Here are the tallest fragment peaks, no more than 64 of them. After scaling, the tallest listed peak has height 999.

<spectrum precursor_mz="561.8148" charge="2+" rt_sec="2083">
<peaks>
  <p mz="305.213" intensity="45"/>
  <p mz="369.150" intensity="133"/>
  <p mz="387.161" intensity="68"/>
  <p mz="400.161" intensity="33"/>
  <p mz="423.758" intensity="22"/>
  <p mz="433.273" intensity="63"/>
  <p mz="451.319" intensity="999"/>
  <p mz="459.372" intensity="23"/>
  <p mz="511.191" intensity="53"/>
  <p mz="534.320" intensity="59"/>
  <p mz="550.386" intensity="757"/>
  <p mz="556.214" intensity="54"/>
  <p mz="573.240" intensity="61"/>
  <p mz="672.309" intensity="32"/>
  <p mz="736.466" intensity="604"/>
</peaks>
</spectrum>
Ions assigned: y1 +K[TMTpro] = 451.32; y2 +V = 550.39; y3 +W = 736.47; b4 = 387.16; b5 +W = 573.24; b6 +V = 672.31; b4-H2O = 369.15; b5-NH3 = 556.21; whole tag = 305.21
Sequence: NGSQWVK[TMTpro], fairly confident
Calculated mass: 1121.6154 Da; Precursor error: -0.3 ppm; Intensity explained: 92%; Bond coverage: 3 of 6; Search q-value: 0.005; Protein: Actin-related protein 2/3 complex subunit 1A (ARPC1A, Q92747); Position in protein: 38-44; Neutral mass: 1121.615 Da

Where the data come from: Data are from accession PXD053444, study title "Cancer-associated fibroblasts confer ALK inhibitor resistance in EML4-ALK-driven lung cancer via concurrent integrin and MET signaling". Sample source (organism): Homo sapiens. Experimental condition: run type: fraction series; extract: whole proteome (no phospho-enrichment); tmt channels: vehicle (DMSO) or ALK inhibitor (AL1), monoculture or coculture with fibroblasts, 4 replicates each; fraction: 10. Enzymatic digestion was performed using trypsin. The measurements were made on Q Exactive.